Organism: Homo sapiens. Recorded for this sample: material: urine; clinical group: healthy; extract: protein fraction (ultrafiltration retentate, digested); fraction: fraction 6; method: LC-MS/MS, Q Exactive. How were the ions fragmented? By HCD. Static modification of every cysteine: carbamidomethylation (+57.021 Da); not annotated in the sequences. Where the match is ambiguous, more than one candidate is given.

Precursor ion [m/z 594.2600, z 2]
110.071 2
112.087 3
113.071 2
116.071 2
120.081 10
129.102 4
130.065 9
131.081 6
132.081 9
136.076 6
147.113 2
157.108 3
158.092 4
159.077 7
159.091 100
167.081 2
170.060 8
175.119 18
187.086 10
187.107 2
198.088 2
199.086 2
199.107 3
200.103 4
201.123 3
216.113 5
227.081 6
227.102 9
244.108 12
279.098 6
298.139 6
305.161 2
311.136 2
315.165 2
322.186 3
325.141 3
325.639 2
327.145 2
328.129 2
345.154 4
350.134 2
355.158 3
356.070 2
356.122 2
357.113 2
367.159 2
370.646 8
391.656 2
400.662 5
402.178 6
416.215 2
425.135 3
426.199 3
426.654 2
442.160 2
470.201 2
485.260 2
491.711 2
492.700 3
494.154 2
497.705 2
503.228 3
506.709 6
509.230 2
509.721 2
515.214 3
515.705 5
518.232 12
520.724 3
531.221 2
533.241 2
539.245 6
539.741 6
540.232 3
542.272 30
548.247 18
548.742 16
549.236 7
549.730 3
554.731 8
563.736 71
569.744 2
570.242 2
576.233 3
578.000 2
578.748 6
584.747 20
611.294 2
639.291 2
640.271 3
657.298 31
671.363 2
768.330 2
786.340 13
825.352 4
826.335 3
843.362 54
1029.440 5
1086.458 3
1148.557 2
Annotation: [(112.087, "immonium R-NH3"), (120.081, "immonium F"), (131.081, "a2+"), (136.076, "immonium Y"), (157.108, "y1-H2O+"), (158.092, "y1-NH3+"), (159.077, "b2+"), (159.091, "immonium W"), (175.119, "y1+"), (216.113, "int. GW-CO"), (244.108, "int. GW"), (305.161, "y2-NH3+"), (322.186, "y2+"), (327.145, "b3-H2O+"), (345.154, "b3+"), (402.178, "b4+"), (503.228, "a5+"), (506.709, "y8-NH3++"), (531.221, "b5+"), (542.272, "y4+"), (640.271, "y5-NH3+"), (657.298, "y5+"), (768.330, "y6-H2O+"), (786.340, "y6+"), (825.352, "y7-H2O+"), (826.335, "y7-NH3+"), (843.362, "y7+"), (1029.440, "y8+"), (1086.458, "y9+")]
Peptide call: TGWGEN(+0.98)GYFR
P(correct): 99%
Also possible: none
Molecular formula: C54H70N14O17
Backbone bonds with an ion: 8 of 9
Protein match: Dipeptidyl peptidase 1 (CTSC, P53634)
Residues: 431-440
Taxon: Homo sapiens
Stretches of unproven order: G7-Y8